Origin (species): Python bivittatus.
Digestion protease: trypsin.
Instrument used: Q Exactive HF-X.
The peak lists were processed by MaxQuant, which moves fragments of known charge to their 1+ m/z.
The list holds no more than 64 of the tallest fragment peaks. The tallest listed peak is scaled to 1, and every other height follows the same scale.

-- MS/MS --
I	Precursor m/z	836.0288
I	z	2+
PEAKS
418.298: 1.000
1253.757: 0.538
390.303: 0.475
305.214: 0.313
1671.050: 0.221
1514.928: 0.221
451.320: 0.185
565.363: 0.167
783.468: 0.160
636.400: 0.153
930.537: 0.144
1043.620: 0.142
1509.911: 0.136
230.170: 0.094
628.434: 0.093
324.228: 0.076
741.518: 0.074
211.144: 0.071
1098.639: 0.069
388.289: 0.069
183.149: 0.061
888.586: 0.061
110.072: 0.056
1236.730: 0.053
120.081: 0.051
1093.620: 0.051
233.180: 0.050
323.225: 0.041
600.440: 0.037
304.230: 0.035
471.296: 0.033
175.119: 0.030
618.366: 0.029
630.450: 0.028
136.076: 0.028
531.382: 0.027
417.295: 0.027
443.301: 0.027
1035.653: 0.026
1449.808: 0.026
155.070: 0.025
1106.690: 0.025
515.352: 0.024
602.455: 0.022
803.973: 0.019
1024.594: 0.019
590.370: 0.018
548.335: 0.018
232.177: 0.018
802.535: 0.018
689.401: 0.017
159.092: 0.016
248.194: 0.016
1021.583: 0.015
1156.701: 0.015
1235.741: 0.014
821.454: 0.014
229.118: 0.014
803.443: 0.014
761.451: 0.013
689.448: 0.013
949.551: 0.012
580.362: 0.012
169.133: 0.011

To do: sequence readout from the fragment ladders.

Neutral precursor mass: 1670.043 Da, from m/z 836.0288 at charge 2+.

Take water plus a proton (19.018) as the start and read the y series from the C-terminus:
y1 451.320: +432.302 = K(+304.21)
y2 565.363: +114.043 = N
y3 636.400: +71.037 = A
y4 783.468: +147.068 = F
y5 930.537: +147.069 = F
y6 1043.620: +113.083 = L/I
y7 1156.701: +113.081 = L/I
y8 1253.757: +97.056 = P
Final y -> MH+: 417.29 = L/I with the terminal +304.21

b-ion ladder, read starting at the N-terminus, from a single proton (1.007):
b1 418.298: +417.291 = L/I with the terminal +304.21
b2 515.352: +97.054 = P
b3 628.434: +113.082 = L/I
b4 741.518: +113.084 = L/I
b5 888.586: +147.068 = F
b6 1035.653: +147.067 = F
b7 1106.690: +71.037 = A
Delta mass, final b ion to full peptide (MH+ minus water): 546.35 = maybe K(+304.21) + N; order not shown

Peptide matched to the spectrum: [TMTpro]-IPILFFANK[TMTpro], computed mass 1670.042 Da. Telling L from I takes more than these masses.

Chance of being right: 99%
Peaks accounted for: b1 at 418.298, y8 at 1253.757, a1 at 390.303, whole tag at 305.214, prec at 1671.050, y1 at 451.320, y2 at 565.363, y4 at 783.468, y3 at 636.400, y5 at 930.537, y6 at 1043.620, b3 at 628.434, internal PIL at 324.228, b4 at 741.518, internal PI at 211.144, internal PI-CO at 183.149, b5 at 888.586, y8-NH3 at 1236.730, imm F at 120.081, a3 at 600.440, internal PILF at 471.296, internal PILFF at 618.366, b6 at 1035.653, b7 at 1106.690, b2 at 515.352, y2-NH3 at 548.335, internal PILFFA at 689.401, y7 at 1156.701